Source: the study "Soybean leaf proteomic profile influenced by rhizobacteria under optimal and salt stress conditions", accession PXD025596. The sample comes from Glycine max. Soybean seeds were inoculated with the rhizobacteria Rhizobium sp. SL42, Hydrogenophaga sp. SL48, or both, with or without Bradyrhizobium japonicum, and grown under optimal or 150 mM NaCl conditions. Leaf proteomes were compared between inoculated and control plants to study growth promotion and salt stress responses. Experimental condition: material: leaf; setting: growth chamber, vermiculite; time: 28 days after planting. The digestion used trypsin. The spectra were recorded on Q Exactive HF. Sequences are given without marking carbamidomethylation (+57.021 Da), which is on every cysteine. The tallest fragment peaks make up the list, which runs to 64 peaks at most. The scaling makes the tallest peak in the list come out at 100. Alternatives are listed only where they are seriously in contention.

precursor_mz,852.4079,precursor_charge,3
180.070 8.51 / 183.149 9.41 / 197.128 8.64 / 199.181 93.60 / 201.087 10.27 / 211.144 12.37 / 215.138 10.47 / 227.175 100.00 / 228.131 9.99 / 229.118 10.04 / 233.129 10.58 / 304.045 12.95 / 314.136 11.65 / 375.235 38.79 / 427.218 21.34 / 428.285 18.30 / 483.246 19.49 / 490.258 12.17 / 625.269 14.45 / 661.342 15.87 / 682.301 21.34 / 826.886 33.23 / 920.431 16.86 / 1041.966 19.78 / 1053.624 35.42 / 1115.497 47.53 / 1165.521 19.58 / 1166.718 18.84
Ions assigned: 199.181 (a2), 201.087 (internal EA), 227.175 (b2), 375.235 (y3), 483.246 (y8++), 490.258 (y4), 826.886 (y14++), 1041.966 (y18++), 1115.497 (y19++)
Peptide candidates:
1) ILVFDEADQMLAEDGFRDDSLR: highly likely, 90%
Precursor error: +0.4 ppm; Cleavages seen: 7 of 21; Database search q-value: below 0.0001; Residues the ladder does not order: D5-D8, Q9-D14, G15-D18, S20-R22